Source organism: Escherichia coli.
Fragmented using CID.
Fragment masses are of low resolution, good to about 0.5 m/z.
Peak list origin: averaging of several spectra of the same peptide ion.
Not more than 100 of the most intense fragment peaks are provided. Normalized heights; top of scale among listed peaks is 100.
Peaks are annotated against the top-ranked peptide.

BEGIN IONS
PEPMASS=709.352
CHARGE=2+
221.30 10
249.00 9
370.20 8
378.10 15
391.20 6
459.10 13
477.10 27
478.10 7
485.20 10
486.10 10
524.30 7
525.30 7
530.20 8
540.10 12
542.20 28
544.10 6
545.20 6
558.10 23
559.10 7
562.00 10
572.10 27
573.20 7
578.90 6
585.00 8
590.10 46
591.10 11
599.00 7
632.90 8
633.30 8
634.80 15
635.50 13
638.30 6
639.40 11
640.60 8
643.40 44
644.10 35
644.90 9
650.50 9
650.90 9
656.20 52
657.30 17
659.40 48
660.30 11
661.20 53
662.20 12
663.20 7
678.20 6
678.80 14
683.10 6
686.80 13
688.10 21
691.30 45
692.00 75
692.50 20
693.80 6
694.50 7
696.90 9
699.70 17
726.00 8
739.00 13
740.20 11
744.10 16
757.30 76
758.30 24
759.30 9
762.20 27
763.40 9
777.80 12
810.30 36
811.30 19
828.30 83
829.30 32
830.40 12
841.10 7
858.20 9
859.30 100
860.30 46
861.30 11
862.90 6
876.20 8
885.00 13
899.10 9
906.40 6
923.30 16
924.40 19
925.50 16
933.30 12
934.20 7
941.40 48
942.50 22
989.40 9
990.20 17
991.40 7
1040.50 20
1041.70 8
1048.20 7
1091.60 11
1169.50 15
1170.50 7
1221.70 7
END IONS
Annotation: 370.20 = y3 +THL | 485.20 = y4 +D | 542.20 = y5 +G | 656.20 = y6 +N | 757.30 = y7 +T | 828.30 = y8 +A | 941.40 = y9 +L | 1040.50 = y10 +V | 1169.50 = y11 +E | 249.00 = b2 +TF | 378.10 = b3 +E | 477.10 = b4 +V | 590.10 = b5 +L | 661.20 = b6 +A | 762.20 = b7 +T | 933.30 = b9 +NG | 524.30 = y5-H2O | 638.30 = y6-H2O | 924.40 = y9-NH3 | 459.10 = b4-H2O | 859.30 = b8-NH3 | 633.30 = a6 | 478.10 = b4 iso1 | 591.10 = b5 iso1 | 657.30 = y6 iso1 | 662.20 = b6 iso1 | 758.30 = y7 iso1 | 829.30 = y8 iso1 | 860.30 = b8-NH3 iso1 | 934.20 = b9 iso1 | 942.50 = y9 iso1 | 1041.70 = y10 iso1 | 1170.50 = y11 iso1
Putative peptide: TFEVLATNGDTHL
Match confidence: 0.99
Elemental formula: C62H96N16O22
Monoisotopic mass: 1416.6885 Da
Source protein: Chaperone protein DnaK (dnaK, P0A6Y8)
Protein's organism: Escherichia coli
Order not fixed by the main ion series: T1-F2, T11-L13